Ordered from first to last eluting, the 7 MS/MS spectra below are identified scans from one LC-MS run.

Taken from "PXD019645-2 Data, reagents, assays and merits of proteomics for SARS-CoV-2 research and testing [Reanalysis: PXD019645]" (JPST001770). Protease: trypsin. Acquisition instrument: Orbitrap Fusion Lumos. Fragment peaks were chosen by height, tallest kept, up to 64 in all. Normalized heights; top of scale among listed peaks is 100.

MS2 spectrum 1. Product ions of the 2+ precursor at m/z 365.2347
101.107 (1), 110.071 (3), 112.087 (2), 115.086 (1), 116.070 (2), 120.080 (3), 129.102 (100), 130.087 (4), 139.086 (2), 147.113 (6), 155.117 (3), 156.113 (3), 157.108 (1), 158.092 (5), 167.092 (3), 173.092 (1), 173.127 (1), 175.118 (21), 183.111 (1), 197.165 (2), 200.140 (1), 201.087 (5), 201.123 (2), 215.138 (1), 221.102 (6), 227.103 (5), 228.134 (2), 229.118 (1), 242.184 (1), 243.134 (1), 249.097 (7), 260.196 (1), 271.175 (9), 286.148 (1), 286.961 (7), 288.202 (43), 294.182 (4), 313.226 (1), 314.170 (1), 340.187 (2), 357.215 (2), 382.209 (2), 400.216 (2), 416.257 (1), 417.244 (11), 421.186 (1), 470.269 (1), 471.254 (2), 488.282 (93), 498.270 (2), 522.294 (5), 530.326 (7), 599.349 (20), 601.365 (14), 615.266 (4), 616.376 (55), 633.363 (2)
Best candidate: KAAQAIK [0.90]
Theoretical neutral mass: 728.4545 Da
Precursor mass error: +0.5 ppm
Interpreted peaks:
ion	m/z
a1	101.107
y1-H2O	129.102
y1-NH3	130.087
y1	147.113
b2-NH3	183.111
b2	200.140
y2-H2O	242.184
y2	260.196
b3	271.175
b4-NH3	382.209
b5	470.269
y5	530.326
y6	601.365

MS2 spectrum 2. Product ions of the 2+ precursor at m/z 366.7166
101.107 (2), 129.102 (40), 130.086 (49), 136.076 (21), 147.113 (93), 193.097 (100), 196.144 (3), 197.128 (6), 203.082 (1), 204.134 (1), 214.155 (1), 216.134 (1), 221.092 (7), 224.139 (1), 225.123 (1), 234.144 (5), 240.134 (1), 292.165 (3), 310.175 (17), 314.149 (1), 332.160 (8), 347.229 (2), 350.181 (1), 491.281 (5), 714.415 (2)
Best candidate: QLGSLSK [0.85]; else QLGSISK [0.10]
These differ only by I and L, which have the same mass.
Theoretical neutral mass: 731.4178 Da
Precursor mass error: +1.2 ppm
Interpreted peaks, assuming the first:
ion	m/z
imm. K	101.107
y1-H2O	129.102
y1-NH3	130.086
y1	147.113
a2	214.155
y2-H2O	216.134
b2-H2O	224.139
b2-NH3	225.123
y2	234.144
y3	347.229
y5	491.281

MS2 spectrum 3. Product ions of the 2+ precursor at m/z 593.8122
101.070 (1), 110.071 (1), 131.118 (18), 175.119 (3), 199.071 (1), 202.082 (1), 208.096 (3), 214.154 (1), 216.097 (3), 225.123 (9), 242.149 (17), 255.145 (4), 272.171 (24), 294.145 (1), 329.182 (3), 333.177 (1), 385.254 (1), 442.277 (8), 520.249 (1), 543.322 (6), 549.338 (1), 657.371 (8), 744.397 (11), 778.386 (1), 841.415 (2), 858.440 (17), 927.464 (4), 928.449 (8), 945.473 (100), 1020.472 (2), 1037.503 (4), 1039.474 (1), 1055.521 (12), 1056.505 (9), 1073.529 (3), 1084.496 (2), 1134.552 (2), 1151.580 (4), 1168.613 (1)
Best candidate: LQSNSNTGIPR [0.99]
Theoretical neutral mass: 1185.6102 Da
Precursor mass error: -0.3 ppm
Interpreted peaks:
ion	m/z
imm. Q	101.070
y1	175.119
internal SN	202.082
a2	214.154
internal QS	216.097
b2-NH3	225.123
b2	242.149
y2-NH3	255.145
y2	272.171
b3	329.182
y3	385.254
y4	442.277
y5	543.322
y6	657.371
y7	744.397
y8-NH3	841.415
y8	858.440
y9-H2O	927.464
y9-NH3	928.449
y9	945.473
y10-H2O	1055.521
y10-NH3	1056.505
y10	1073.529

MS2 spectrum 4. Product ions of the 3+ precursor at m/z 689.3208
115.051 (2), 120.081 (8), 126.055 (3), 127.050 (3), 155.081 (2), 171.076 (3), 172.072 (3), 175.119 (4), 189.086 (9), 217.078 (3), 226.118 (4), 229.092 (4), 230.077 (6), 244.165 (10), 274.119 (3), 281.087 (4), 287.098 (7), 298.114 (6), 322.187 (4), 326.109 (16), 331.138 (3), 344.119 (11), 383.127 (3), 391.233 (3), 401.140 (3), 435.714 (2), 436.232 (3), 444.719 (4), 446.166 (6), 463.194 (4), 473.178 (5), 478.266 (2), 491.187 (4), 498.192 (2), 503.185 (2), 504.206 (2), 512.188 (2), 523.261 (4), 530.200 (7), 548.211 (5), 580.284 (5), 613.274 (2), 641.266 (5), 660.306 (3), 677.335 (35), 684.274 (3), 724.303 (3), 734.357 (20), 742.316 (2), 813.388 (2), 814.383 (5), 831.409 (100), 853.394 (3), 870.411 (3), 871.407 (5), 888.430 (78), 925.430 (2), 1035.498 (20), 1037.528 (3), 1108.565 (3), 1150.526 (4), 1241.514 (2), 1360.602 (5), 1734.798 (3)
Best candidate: SEPQYDHTAGSSQSLSFPK [0.90]
Theoretical neutral mass: 2064.9389 Da
Precursor mass error: +0.8 ppm
Interpreted peaks:
ion	m/z
imm. F	120.081
a2	189.086
b2	217.078
y2	244.165
y3	391.233
y4	478.266
y18+++	660.306
y17++	925.430
y10	1037.528
y11	1108.565
y16-H2O	1734.798

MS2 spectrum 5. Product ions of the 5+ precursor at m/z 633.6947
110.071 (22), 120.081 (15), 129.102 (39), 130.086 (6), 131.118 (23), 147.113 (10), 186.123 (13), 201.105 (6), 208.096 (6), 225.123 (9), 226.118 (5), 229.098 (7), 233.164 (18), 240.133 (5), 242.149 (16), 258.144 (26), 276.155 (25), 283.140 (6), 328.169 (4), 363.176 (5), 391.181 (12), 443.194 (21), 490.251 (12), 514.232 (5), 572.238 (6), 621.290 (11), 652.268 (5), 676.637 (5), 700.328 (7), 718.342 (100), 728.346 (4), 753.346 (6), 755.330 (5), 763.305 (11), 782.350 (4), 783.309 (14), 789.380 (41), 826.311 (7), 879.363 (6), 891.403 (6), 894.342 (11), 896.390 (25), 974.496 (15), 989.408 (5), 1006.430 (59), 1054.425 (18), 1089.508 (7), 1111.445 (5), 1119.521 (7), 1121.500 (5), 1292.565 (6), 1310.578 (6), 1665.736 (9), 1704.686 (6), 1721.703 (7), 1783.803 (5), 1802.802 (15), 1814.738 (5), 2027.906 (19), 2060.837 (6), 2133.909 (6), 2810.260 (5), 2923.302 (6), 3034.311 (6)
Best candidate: LQNGDLDHMIPQHC[Carbamidomethyl]SSELDGKAPMVDEK [0.99]
Theoretical neutral mass: 3163.4373 Da
Precursor mass error: -0.0 ppm
Interpreted peaks:
ion	m/z
imm. H	110.071
y1-H2O	129.102
y1-NH3	130.086
y1	147.113
internal GK	186.123
internal PM-CO	201.105
b2-NH3	225.123
internal PQ	226.118
internal PM	229.098
b2	242.149
y2-H2O	258.144
y2	276.155
internal PMV	328.169
internal PQH	363.176
y3	391.181
internal PMVD	443.194
y4	490.251
internal PMVDE	572.238
y5	621.290
y18+++	676.637
y6-H2O	700.328
y6	718.342
y7	789.380
y9	974.496
b9-H2O	1006.430
b10-H2O	1119.521
y23-NH3++	1310.578
y15	1665.736
y16	1802.802
y18	2027.906
y26	2923.302
y27-NH3	3034.311

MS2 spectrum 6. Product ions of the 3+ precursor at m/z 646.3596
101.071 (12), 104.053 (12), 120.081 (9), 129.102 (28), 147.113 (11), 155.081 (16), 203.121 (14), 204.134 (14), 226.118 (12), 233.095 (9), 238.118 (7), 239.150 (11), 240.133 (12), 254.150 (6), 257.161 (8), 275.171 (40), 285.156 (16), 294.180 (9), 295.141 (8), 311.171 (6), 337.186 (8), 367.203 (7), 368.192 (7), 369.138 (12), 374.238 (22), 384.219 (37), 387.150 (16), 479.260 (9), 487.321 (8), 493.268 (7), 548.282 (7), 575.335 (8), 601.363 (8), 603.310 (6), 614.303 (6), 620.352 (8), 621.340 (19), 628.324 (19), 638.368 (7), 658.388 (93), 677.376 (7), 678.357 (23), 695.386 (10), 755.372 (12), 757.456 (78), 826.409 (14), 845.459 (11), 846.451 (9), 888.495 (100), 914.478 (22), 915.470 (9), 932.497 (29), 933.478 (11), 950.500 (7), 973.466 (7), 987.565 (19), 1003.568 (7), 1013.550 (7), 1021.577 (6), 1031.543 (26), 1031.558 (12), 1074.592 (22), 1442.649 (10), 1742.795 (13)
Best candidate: QKQPGVGPASVMVGNLVAGK [0.99]
Theoretical neutral mass: 1936.0564 Da
Precursor mass error: +0.3 ppm
Interpreted peaks:
ion	m/z
a1	101.071
imm. M	104.053
b2-H2O++	120.081
y1-H2O	129.102
y1	147.113
internal PG	155.081
y2	204.134
internal QP	226.118
b2-H2O	239.150
b2-NH3	240.133
internal PGV	254.150
b2	257.161
y3	275.171
internal GNL	285.156
b6-NH3++	311.171
b3-H2O	367.203
b3-NH3	368.192
y4	374.238
internal PGVGPA	479.260
y5	487.321
y6	601.363
b6-H2O	620.352
b6-NH3	621.340
b6	638.368
y7	658.388
b7-H2O	677.376
b7-NH3	678.357
b7	695.386
y8	757.456
b9-H2O	845.459
b9-NH3	846.451
y9	888.495
b10-H2O	932.497
b10-NH3	933.478
b10	950.500
y10	987.565
b11-H2O	1031.558
y11	1074.592

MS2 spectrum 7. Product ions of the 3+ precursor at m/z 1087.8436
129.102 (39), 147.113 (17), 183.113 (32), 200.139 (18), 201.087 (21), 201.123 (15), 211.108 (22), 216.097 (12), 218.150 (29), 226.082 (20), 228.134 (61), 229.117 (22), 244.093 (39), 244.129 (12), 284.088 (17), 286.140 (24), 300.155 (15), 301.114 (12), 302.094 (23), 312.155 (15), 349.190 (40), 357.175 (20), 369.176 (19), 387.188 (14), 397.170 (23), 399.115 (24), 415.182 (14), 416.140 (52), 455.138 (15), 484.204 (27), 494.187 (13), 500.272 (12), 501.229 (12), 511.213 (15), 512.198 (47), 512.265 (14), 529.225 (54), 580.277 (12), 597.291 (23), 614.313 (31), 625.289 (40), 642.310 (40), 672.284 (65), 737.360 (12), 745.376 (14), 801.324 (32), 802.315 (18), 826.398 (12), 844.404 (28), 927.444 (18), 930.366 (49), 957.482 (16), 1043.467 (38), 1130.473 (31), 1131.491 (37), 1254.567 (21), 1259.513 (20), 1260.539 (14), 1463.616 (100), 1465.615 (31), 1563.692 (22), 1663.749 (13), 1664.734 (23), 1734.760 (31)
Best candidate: INEGDLIAEVETDKATVGFESLEEC[Carbamidomethyl]YMAK [0.99]
Theoretical neutral mass: 3260.5105 Da
Precursor mass error: -0.5 ppm
Interpreted peaks:
ion	m/z
y1-H2O	129.102
y1	147.113
a2	200.139
internal AE	201.087
y2-NH3	201.123
b2-NH3	211.108
internal NE-CO	216.097
y2	218.150
internal NE-H2O	226.082
b2	228.134
internal DL	229.117
internal NE	244.093
internal DK	244.129
internal GDL	286.140
internal AEV	300.155
internal NEG	301.114
y3	349.190
b3	357.175
b4-NH3	397.170
internal EGDL	415.182
internal NEGD	416.140
internal C[Carbamidomethyl]YM	455.138
a5	501.229
b5-H2O	511.213
b5-NH3	512.198
b5	529.225
a6	614.313
b6-NH3	625.289
b6	642.310
y5	672.284
y6	801.324
y7	930.366
y9	1130.473
y10	1259.513
y12	1463.616
y14	1663.749
y15	1734.760